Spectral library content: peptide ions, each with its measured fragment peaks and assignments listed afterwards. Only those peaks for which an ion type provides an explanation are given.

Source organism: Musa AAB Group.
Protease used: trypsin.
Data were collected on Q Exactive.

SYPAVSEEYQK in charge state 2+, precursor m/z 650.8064
129.101 48 y(1)-H2O
130.086 15 y(1)-NH3
136.075 35 immonium Y
141.102 34 internal PA-CO
147.113 23 y(1)
169.097 75 internal PA
223.107 100 a(2)
251.102 19 b(2)
258.144 18 y(2)-NH3
268.166 23 internal PAV
275.171 8 y(2)
438.233 9 y(3)
525.757 99 y(9)++
783.349 37 y(6)
882.414 41 y(7)
953.459 23 y(8)
1050.510 34 y(9)
Reliability: secure

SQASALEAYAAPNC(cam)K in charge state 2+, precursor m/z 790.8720
199.073 7 b(2)-NH3
212.103 8 internal PN
216.097 57 b(2)
269.124 4 b(3)-H2O
270.107 4 b(3)-NH3
287.134 26 b(3)
307.143 12 y(2)
343.197 4 internal ASAL
356.154 11 b(4)-H2O
372.133 6 internal PNC(cam)
374.168 6 b(4)
421.186 6 y(3)
427.191 16 b(5)-H2O
445.203 8 b(5)
500.227 4 y(4)-H2O
501.213 9 y(4)-NH3
518.238 100 y(4)
540.278 8 b(6)-H2O
558.286 5 b(6)
589.275 32 y(5)
660.312 25 y(6)
669.320 4 b(7)-H2O
758.368 5 b(8)
823.375 26 y(7)
894.411 28 y(8)
1023.454 32 y(9)
1136.537 22 y(10)
1207.575 12 y(11)
1294.609 14 y(12)
1365.647 13 y(13)
Reliability: secure